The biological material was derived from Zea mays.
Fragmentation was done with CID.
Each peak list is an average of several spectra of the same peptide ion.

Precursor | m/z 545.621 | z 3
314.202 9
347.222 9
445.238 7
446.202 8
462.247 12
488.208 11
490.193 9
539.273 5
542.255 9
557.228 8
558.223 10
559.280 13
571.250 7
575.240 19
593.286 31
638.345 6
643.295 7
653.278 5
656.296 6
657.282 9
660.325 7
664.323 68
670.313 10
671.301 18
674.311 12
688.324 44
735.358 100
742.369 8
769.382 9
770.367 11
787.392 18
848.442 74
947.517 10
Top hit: ISLMNEVLAAMDTVK
Posterior probability: 99%
Next best: none
Mods: none
Elemental formula: C70H123N17O23S2
Order taken from the database: I1-L3, T13-K15
Explained peaks:
m/z 314.202: b3
m/z 347.222: y3
m/z 445.238: b4
m/z 446.202: internal SLMN
m/z 462.247: y4
m/z 488.208: internal LMNE
m/z 542.255: b5-NH3
m/z 559.280: b5
m/z 593.286: y5
m/z 660.325: a6
m/z 664.323: y6
m/z 670.313: b6-H2O
m/z 671.301: b6-NH3
m/z 688.324: b6
m/z 735.358: y7
m/z 769.382: b7-H2O
m/z 770.367: b7-NH3
m/z 787.392: b7
m/z 848.442: y8
m/z 947.517: y9